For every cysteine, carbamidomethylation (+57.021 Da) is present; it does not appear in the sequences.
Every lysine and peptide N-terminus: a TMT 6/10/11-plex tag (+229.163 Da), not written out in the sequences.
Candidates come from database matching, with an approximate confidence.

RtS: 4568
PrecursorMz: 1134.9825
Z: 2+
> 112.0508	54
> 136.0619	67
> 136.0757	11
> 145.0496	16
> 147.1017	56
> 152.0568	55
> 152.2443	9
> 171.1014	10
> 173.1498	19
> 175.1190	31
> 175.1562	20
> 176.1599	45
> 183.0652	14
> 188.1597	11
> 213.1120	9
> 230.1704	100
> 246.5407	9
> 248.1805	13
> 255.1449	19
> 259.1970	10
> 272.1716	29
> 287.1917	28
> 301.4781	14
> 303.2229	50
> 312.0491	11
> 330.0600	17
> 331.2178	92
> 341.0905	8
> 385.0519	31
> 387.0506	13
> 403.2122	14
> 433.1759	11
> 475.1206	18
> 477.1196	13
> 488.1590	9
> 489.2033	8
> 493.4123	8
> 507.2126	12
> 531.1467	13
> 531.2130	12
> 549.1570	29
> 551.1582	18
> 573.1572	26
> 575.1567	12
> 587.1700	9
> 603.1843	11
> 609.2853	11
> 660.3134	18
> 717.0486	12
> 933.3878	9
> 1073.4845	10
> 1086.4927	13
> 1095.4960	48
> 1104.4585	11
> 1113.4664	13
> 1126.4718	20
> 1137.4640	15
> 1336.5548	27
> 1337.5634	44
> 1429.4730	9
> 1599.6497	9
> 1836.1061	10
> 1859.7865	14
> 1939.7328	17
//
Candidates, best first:
#1 TPY(+79.97)FDAGASCTEQEMPR - 0.90
Calculated monoisotopic mass: 2267.9431 Da
Mass error: +3.2 ppm
Explained intensity: 32%
Cleavages seen: 7 of 16
Fragment annotation: 175.1190 [y(1)]; 272.1716 [y(2)]; 403.2122 [y(3)]; 660.3134 [y(5)]; 1137.4640 [y(9)]; 1336.5548 [y(12)]; 331.2178 [b(1)]; 933.3878 [b(5)]; 255.1449 [y(2)-NH3]; 303.2229 [a(1)]; 1126.4718 [p-NH3^2+]; 488.1590 [internal PY(+79.97)F]; 603.1843 [internal PY(+79.97)FD]; 136.0757 [immonium Y]; 230.1704 [cleaved tag]

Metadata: The sample under study is from Homo sapiens. Digestion of the proteins employed trypsin. Fragmentation type: HCD.